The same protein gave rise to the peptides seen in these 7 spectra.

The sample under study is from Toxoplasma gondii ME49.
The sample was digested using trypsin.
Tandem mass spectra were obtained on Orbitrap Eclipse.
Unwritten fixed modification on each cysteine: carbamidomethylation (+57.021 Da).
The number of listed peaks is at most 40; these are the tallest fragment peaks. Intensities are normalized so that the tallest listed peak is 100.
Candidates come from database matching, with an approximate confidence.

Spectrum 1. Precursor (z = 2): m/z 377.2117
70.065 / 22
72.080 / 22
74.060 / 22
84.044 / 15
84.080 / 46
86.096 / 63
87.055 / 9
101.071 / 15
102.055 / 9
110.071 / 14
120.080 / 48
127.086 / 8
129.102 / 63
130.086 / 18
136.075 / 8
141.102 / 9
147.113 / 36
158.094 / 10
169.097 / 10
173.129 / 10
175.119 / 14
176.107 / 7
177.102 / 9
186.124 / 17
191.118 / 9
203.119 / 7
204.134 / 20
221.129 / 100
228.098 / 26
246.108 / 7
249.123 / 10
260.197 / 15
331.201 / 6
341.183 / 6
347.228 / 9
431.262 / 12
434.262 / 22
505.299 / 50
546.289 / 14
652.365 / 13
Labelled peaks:
- y1, 147.113
- y2, 260.197
- y3, 347.228
- y4, 434.262
- y5, 505.299
- y6, 652.365
- b2, 249.123
- y1-H2O, 129.102
- y1-NH3, 130.086
- a1, 74.060
- a2, 221.129
- int ASS-H2O, 228.098
- int ASS, 246.108
- imm(K-NH3), 84.080
- imm(L/I), 86.096
- imm(F), 120.080
Putative IDs:
1. TFASSLK (99%)

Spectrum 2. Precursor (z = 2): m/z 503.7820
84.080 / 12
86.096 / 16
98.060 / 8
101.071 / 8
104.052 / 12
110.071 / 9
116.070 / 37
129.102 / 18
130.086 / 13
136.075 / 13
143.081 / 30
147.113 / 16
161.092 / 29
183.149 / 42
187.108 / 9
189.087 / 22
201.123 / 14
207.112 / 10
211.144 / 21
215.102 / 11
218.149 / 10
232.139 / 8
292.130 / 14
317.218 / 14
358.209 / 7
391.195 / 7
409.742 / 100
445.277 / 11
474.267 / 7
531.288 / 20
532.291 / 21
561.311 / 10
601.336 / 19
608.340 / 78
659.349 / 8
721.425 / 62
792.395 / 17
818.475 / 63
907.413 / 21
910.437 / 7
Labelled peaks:
- y1, 147.113
- y2, 218.149
- y3, 317.218
- y4, 445.277
- y5, 608.340
- y6, 721.425
- y7, 818.475
- y7^2+, 409.742
- b2, 189.087
- y1-H2O, 129.102
- y1-NH3, 130.086
- y2-NH3, 201.123
- a2, 161.092
- int PL-CO, 183.149
- int PL, 211.144
- int YQ, 292.130
- int YQV, 391.195
- int PLYQV, 601.336
- imm(K-NH3), 84.080
- imm(L/I), 86.096
- imm(Q), 101.071
- imm(Y), 136.075
Putative IDs:
1. STPLYQVAK (99%)

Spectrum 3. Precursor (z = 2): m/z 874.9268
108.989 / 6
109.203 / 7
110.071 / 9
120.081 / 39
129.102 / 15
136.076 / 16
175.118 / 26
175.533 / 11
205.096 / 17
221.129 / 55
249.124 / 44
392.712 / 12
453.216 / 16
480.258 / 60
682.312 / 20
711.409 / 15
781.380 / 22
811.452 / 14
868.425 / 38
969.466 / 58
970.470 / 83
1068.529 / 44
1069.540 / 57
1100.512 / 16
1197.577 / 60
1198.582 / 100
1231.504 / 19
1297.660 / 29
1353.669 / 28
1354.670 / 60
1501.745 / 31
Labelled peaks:
- y1, 175.118
- y4, 480.258
- y6, 682.312
- y7, 781.380
- y8, 868.425
- y9, 969.466
- y10, 1068.529
- y11, 1197.577
- y13, 1353.669
- b2, 249.124
- b4, 453.216
- a2, 221.129
- int FG, 205.096
- imm(F), 120.081
- y10 M+1, 1069.540
Putative IDs:
1. TFFGVEVTSVSDGTFR (99%)

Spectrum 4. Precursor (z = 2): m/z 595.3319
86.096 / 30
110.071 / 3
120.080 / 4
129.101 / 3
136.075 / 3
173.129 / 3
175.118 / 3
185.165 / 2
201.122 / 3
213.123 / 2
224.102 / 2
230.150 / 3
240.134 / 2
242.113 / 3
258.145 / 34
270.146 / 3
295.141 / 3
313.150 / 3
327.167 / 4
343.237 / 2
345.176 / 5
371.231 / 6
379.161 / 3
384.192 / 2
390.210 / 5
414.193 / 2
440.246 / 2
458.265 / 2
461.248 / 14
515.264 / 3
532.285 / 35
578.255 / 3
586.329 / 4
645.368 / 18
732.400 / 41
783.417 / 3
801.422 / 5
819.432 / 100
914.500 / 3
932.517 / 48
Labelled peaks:
- y1, 175.118
- y3, 390.210
- y4, 461.248
- y5, 532.285
- y6, 645.368
- y7, 732.400
- y8, 819.432
- y9, 932.517
- b3, 258.145
- b4, 371.231
- b5, 458.265
- b10, 914.500
- y8-H2O, 801.422
- b3-H2O, 240.134
- b5-H2O, 440.246
- a3, 230.150
- a4, 343.237
- precursor-H2O^2+, 586.329
- int LS-CO, 173.129
- int LS, 201.122
- imm(L/I), 86.096
Putative IDs:
1. SGILSSIAANTR (99%)

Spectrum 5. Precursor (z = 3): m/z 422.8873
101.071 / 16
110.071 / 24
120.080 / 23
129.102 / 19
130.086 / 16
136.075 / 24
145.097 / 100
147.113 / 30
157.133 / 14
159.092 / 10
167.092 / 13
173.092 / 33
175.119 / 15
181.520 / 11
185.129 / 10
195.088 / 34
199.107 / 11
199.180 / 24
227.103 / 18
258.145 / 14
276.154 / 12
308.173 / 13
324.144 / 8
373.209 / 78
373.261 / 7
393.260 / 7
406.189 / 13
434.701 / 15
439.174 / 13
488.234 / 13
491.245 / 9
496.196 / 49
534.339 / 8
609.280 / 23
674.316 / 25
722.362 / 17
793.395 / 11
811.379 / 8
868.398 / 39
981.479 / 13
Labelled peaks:
- y1, 147.113
- y2, 276.154
- y3, 373.209
- y4, 488.234
- y5, 674.316
- y6, 811.379
- y6^2+, 406.189
- y7, 868.398
- y7^2+, 434.701
- y8, 981.479
- y8^2+, 491.245
- b2, 173.092
- y1-H2O, 129.102
- y1-NH3, 130.086
- y2-H2O, 258.145
- a2, 145.097
- int AL-CO, 157.133
- int GH-CO, 167.092
- int AL, 185.129
- int GH, 195.088
- int PE-CO, 199.107
- int PE, 227.103
- int IGH, 308.173
- int HW, 324.144
- int HWD, 439.174
- int GHWD, 496.196
- imm(H), 110.071
- imm(W), 159.092
Putative IDs:
1. TALIGHWDPEK (99%)

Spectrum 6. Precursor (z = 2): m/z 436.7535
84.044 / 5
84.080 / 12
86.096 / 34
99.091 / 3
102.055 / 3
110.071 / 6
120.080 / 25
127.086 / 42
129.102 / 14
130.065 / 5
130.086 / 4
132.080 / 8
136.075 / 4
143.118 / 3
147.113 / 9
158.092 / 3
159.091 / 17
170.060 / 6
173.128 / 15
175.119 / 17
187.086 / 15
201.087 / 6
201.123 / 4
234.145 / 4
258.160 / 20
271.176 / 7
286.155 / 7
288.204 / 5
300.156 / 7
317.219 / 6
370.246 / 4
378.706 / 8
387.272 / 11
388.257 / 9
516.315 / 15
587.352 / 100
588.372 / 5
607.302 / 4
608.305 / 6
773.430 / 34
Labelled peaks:
- y1, 175.119
- y2, 288.204
- y3, 387.272
- y4, 516.315
- y5, 587.352
- y6, 773.430
- b2, 286.155
- y1-NH3, 158.092
- y2-NH3, 271.176
- y3-NH3, 370.246
- y6-NH3^2+, 378.706
- a2, 258.160
- int AE, 201.087
- int AEV, 300.156
- imm(E-H2O), 84.044
- imm(L/I), 86.096
- imm(E), 102.055
- imm(W), 159.091
Putative IDs:
1. VWAEVLR (99%)

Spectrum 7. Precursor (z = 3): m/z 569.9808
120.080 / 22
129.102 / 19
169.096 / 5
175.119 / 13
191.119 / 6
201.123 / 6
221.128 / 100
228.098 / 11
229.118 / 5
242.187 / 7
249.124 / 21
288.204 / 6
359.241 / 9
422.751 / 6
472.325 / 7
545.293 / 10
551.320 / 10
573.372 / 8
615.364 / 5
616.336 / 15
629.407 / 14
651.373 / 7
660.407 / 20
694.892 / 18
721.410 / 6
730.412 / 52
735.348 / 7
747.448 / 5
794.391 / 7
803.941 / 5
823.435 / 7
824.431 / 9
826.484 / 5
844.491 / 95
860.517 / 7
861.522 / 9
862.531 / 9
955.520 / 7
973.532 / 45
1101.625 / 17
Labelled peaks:
- y1, 175.119
- y2, 288.204
- y3, 359.241
- y4, 472.325
- y5, 573.372
- y6, 660.407
- y7, 747.448
- y8, 844.491
- y8^2+, 422.751
- y9, 973.532
- y10, 1101.625
- y10^2+, 551.320
- y12^2+, 651.373
- y13^2+, 694.892
- y14^2+, 730.412
- y15^2+, 803.941
- b2, 249.124
- y8-H2O, 826.484
- y9-H2O, 955.520
- y14-H2O^2+, 721.410
- a2, 221.128
- int SL, 201.123
- int LK, 242.187
- imm(F), 120.080
Putative IDs:
1. TFASSLKEPSSTLAIR (99%)

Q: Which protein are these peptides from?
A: phosphatidylserine decarboxylase (TGME49_269920, S8F4I9).

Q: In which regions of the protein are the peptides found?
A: TFASSLK (107-113), TFASSLKEPSSTLAIR (107-122), STPLYQVAK (150-158), TFFGVEVTSVSDGTFR (285-300), SGILSSIAANTR (411-422), TALIGHWDPEK (607-617), VWAEVLR (771-777).

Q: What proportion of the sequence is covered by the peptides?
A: 7% of the protein: 71 of 968 residues.